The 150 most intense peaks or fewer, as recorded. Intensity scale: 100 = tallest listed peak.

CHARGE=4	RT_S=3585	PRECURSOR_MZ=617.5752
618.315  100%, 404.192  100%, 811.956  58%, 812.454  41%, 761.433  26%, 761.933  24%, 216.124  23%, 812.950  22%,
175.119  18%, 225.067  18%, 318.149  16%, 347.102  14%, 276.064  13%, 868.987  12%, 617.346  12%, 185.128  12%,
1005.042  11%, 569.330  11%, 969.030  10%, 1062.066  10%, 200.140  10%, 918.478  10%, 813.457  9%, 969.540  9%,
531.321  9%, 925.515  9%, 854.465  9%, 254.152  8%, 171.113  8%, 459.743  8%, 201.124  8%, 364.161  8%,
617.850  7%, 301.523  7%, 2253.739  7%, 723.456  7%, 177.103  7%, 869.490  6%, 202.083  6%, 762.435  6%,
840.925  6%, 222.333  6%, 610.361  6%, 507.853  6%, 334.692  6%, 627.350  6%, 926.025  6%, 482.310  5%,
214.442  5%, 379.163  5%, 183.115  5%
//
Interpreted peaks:
175.119	y1+ +R
531.321	y5+
334.692	y6++ +H
569.330	y10++
761.433	y14++
811.956	y15++ +T
925.515	y17++ +NI
969.030	y18++ +S
1062.066	y20++ +DA
185.128	b2+ +LA
347.102	AC[Carbamidomethyl]D internal
761.933	y14++ M+1
762.435	y14++ M+2
812.454	y15++ M+1
812.950	y15++ M+2
813.457	y15++ M+3
Leading candidate: LAC[Carbamidomethyl]DASNITGLVDRLEAHGLVSR, probability 0.90
PTMs: carbamidomethylation on C3 | Error: +2.7 ppm | Share of listed intensity explained: 37% | Bond coverage: 10 of 22 | Measured neutral mass: 2466.272 Da | Residues whose order the peaks leave open: L1-A2, D4-A5, N7-I8, G10-D13, R14-A17, G19-S22

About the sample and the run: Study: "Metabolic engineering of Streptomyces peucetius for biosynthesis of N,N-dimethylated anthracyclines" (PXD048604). Biological source: Streptomyces peucetius subsp. caesius. enzyme=trypsin. The instrument in this experiment was Q Exactive HF; ions were fragmented by HCD.